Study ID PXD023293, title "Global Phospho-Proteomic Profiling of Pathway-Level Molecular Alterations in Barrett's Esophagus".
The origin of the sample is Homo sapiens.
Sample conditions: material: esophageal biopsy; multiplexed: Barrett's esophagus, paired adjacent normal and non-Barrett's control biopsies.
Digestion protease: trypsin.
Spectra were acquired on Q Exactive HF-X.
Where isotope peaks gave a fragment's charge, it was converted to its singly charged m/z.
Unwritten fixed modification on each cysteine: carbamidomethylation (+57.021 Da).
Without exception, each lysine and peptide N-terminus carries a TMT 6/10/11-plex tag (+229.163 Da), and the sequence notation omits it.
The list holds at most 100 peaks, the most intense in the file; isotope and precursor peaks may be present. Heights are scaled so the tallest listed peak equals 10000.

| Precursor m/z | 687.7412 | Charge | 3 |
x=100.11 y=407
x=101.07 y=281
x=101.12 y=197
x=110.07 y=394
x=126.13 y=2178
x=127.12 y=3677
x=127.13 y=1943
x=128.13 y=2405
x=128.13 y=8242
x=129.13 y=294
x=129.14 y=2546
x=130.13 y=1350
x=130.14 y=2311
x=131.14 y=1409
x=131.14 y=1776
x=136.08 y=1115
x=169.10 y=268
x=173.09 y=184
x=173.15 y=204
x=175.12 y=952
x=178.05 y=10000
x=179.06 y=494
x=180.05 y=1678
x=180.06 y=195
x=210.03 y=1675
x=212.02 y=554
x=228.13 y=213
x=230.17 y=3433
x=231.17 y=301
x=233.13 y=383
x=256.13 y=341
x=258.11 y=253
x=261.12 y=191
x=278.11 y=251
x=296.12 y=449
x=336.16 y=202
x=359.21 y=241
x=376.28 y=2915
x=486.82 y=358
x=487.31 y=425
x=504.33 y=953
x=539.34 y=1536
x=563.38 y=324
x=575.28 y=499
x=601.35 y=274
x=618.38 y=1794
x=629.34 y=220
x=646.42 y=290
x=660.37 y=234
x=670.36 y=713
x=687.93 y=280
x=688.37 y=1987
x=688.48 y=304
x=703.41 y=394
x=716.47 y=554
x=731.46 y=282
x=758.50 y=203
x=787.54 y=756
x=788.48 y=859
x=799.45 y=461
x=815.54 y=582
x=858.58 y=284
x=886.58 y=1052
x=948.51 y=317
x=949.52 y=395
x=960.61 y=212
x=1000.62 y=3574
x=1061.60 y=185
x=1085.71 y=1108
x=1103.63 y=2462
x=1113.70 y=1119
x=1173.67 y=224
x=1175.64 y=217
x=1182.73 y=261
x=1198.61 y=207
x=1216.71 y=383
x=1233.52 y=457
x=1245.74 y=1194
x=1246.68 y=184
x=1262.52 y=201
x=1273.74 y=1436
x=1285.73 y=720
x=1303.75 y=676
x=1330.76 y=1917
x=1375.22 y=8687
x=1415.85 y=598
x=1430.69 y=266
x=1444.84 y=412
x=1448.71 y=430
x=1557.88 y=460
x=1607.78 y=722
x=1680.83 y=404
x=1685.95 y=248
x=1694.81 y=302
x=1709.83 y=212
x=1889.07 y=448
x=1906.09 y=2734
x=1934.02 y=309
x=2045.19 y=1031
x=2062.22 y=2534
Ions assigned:
- y1, 376.28
- y2, 504.33
- y3, 618.38
- y4, 731.46
- y5, 788.48
- y6, 948.51
- y7, 1061.60
- y8, 1175.64
- y9, 1246.68
- b1, 359.21
- b2, 716.47
- b3, 815.54
- b4, 886.58
- b5, 1000.62
- b6, 1113.70
- b7, 1273.74
- b8, 1330.76
- b10, 1557.88
- b11, 1685.95
- y2-NH3, 487.31
- y3-NH3, 601.35
- a3, 787.54
- a4, 858.58
- a6, 1085.71
- a7, 1245.74
- Q immonium, 101.07
- intact tag, 230.17
- reporter, 126.13
- reporter, 127.12
- reporter, 127.13
- reporter, 128.13
- reporter, 128.13
- reporter, 129.13
- reporter, 129.14
- reporter, 130.13
- reporter, 130.14
- reporter, 131.14
- reporter, 131.14
- intact tag isotope, 231.17
Assignment: EKVANLCGINQK, 0.99
Mods: only the fixed ones
Formula: C81[13C]12H160N21[15N]3O25S
Monoisotopic mass: 2060.2021 Da
Share of listed intensity explained: 51%
Cleavages seen: 11 of 11
Protein's organism: Homo sapiens